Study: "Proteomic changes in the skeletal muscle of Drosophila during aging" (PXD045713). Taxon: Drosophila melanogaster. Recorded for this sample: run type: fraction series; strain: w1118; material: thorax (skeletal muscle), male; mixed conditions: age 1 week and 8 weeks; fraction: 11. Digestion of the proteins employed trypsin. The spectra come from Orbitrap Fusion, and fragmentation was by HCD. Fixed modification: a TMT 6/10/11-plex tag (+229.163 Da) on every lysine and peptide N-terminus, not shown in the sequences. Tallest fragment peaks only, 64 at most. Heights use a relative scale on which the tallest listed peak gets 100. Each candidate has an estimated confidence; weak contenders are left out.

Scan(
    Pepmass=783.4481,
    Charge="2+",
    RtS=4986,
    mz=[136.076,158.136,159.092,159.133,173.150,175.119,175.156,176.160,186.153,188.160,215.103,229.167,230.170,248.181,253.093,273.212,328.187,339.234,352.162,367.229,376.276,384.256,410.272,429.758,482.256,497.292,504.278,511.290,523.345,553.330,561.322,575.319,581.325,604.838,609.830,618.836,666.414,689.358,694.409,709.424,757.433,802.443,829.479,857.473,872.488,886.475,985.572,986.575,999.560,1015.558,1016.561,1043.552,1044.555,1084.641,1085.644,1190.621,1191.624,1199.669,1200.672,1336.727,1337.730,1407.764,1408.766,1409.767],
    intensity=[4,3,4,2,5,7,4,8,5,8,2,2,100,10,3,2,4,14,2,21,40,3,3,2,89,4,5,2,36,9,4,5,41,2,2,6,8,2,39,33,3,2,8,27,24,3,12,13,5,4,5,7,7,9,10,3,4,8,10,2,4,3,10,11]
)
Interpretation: HDVLYWFK
Confidence in the match: near certain
Elemental formula: C72[13C]8H114N14[15N]2O16
Monoisotopic mass: 1564.8808 Da
Precursor mass error: +0.6 ppm
Explained intensity: 80%
Bonds covered: 7 of 7
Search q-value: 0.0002
Order not fixed by the main ion series: none
Identified fragments: {"imm(Y)": 136.076, "imm(W)": 159.092, "DV internal": 215.103, "whole tag": 230.170, "DVL internal": 328.187, "a1": 339.234, "b1": 367.229, "y1": 376.276, "b2": 482.256, "y2": 523.345, "a3": 553.330, "b3": 581.325, "a4": 666.414, "b4": 694.409, "y3": 709.424, "a5": 829.479, "b5": 857.473, "y4": 872.488, "y5": 985.572, "y5 M+1": 986.575, "a6": 1015.558, "a6 M+1": 1016.561, "b6": 1043.552, "b6 M+1": 1044.555, "y6": 1084.641, "y6 M+1": 1085.644, "b7": 1190.621, "y7": 1199.669, "y7 M+1": 1200.672}